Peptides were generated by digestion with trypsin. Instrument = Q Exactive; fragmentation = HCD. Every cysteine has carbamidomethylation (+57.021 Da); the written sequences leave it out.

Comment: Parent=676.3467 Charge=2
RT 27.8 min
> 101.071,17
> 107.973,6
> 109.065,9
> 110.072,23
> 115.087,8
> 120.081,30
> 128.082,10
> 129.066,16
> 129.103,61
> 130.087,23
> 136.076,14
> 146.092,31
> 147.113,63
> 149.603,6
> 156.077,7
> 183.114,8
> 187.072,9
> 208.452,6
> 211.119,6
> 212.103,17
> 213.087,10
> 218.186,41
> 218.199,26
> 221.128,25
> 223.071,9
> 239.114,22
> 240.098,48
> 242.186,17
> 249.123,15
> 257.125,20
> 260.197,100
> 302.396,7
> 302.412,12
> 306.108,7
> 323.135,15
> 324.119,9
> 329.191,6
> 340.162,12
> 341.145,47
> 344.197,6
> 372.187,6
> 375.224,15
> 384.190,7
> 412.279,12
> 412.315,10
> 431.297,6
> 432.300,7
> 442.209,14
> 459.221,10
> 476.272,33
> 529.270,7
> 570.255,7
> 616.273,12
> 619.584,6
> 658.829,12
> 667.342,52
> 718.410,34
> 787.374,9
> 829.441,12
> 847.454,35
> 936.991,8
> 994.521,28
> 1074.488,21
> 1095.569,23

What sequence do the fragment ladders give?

Neutral mass 1350.679 Da (precursor m/z 676.3467, 2+).

y series, C-terminal end first, starting from the mass of water plus a proton (19.018):
y1 147.113: +128.095 = K
y2 260.197: +113.084 = L/I
y3 375.224: +115.027 = D
y4 476.272: +101.048 = T
y? 718.410: +242.138 = possibly E + L/I, or K + N
y? 847.454: +129.044 = E
y? 994.521: +147.067 = F
y? 1095.569: +101.048 = T
From the last y ion up to MH+: 256.12 = perhaps Q + Q

These singly charged ions give only part of the sequence: [gap 256.12]TFE[gap 242.138]TDLK. L stands for leucine or isoleucine, which have the same mass.

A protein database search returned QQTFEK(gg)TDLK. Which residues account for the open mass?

256.12: QQ, 256.117 by calculation
242.138: K(gg), 242.138 by calculation
Its calculated mass is 1350.678 Da, and the precursor gives 1350.679.

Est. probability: 0.99
Explained peaks: 101.071 [a1] | 120.081 [imm. F] | 129.103 [y1-H2O] | 130.087 [y1-NH3] | 147.113 [y1] | 221.128 [int. TF-CO] | 239.114 [b2-H2O] | 240.098 [b2-NH3] | 242.186 [y2-H2O] | 249.123 [int. TF] | 257.125 [b2] | 260.197 [y2] | 340.162 [b3-H2O] | 341.145 [b3-NH3] | 372.187 [int. EK(gg)] | 375.224 [y3] | 459.221 [int. K(gg)TD] | 476.272 [y4] | 616.273 [b5-H2O] | 667.342 [parent-H2O²⁺] | 718.410 [y5] | 829.441 [y6-H2O] | 847.454 [y6] | 994.521 [y7] | 1074.488 [b8-H2O] | 1095.569 [y8]